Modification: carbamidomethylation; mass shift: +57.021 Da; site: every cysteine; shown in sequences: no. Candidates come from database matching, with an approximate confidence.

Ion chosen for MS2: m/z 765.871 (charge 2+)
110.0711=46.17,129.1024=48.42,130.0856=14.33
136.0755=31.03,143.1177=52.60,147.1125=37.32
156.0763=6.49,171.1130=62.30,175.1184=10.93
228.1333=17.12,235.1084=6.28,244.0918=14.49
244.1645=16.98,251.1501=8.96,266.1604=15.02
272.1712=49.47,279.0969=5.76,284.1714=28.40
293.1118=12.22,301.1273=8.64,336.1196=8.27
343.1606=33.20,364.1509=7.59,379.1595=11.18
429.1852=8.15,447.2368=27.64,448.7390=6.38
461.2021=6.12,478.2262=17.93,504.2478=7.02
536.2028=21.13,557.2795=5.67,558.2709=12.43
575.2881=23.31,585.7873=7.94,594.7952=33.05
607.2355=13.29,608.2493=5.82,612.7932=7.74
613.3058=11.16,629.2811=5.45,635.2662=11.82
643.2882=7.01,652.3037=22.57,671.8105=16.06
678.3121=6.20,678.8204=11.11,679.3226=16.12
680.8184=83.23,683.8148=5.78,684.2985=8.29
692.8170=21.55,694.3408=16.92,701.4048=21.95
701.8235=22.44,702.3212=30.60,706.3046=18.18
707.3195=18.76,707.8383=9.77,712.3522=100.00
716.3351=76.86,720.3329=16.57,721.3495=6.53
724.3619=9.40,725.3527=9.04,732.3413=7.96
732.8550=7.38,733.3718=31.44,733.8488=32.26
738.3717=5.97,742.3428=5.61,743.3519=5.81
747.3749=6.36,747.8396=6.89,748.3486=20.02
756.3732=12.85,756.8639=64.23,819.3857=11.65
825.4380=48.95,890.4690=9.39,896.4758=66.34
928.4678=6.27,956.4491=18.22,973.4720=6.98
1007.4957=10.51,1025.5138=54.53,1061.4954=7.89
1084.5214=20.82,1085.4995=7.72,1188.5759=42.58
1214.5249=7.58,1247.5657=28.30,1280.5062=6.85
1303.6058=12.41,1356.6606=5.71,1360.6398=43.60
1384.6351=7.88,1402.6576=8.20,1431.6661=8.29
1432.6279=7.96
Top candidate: VAGDYEAIHQYHK
Reliability: confident, 99%
Lower-ranked matches: none
Molecular formula: C69H99N19O21
Matched intensity: 68%
Bond coverage: 12 of 12
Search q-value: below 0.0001
Order taken from the database: none
Fragment annotation: y1 at 147.1125, y2 at 284.1714, y3 at 447.2368, y4 at 575.2881, y5 at 712.3522, y6 at 825.4380, y7 at 896.4758, y7 2+ at 448.7390, y8 at 1025.5138, y9 at 1188.5759, y9 2+ at 594.7952, y10 at 1303.6058, y10 2+ at 652.3037, y11 at 1360.6398, y11 2+ at 680.8184, y12 at 1431.6661, y12 2+ at 716.3351, b2 at 171.1130, b3 at 228.1333, b4 at 343.1606, b6 at 635.2662, b7 at 706.3046, b8 at 819.3857, b9 at 956.4491, b11 at 1247.5657, b12 at 1384.6351, b12 2+ at 692.8170, y1-H2O at 129.1024, y1-NH3 at 130.0856, y2-H2O at 266.1604, y4-H2O at 557.2795, y4-NH3 at 558.2709, y8-H2O at 1007.4957, y9-H2O 2+ at 585.7873, y11-H2O 2+ at 671.8105, b12-H2O 2+ at 683.8148, b12-NH3 2+ at 684.2985, a2 at 143.1177, a7 at 678.3121, p-H2O 2+ at 756.8639, internal AGD at 244.0918, internal IH at 251.1501, internal DY at 279.0969, internal YE at 293.1118, internal YH at 301.1273, internal GDY at 336.1196, internal YEA at 364.1509, internal HQY at 429.1852, immonium H at 110.0711, immonium Y at 136.0755

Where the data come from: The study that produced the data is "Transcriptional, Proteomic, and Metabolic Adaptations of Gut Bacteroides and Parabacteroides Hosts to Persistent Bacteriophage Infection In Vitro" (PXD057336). The proteins had been digested by trypsin. The instrument was Orbitrap Exploris 480, and the fragmentation method was HCD.